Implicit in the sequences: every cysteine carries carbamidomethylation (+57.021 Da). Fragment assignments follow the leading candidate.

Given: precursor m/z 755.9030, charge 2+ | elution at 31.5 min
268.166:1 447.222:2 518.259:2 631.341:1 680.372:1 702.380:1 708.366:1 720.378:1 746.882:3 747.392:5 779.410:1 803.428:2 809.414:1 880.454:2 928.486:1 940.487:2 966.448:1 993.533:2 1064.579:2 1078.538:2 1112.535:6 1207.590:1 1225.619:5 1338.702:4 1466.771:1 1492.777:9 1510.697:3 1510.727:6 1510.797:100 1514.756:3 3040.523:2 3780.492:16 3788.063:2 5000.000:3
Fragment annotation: b3-H2O at 268.166, y4 at 447.222, y5 at 518.259, y6 at 631.341, a7 at 680.372, y7 at 702.380, b7 at 708.366, y14^2 at 720.378, precursor-NH3^2 at 747.392, y8 at 803.428, b8 at 809.414, b9 at 880.454, y9 at 940.487, b10 at 993.533, b11 at 1064.579, y11 at 1112.535, y12 at 1225.619, y13 at 1338.702, precursor at 1510.797
Best candidate: ATILGDHTALAGENK
How sure: 0.99
Close rivals: none in contention
Mods: none
Calculated monoisotopic mass: 1509.7787 Da
Mass error: +8.4 ppm
Matched intensity: 72%
Stretches of unproven order: G5-D6, G12-K15

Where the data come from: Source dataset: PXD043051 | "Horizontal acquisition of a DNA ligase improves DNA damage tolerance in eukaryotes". Sample organism: Adineta vaga. Recorded for this sample: material: whole animal soluble protein extract. Protease: trypsin. Note that the instrument was timsTOF Pro.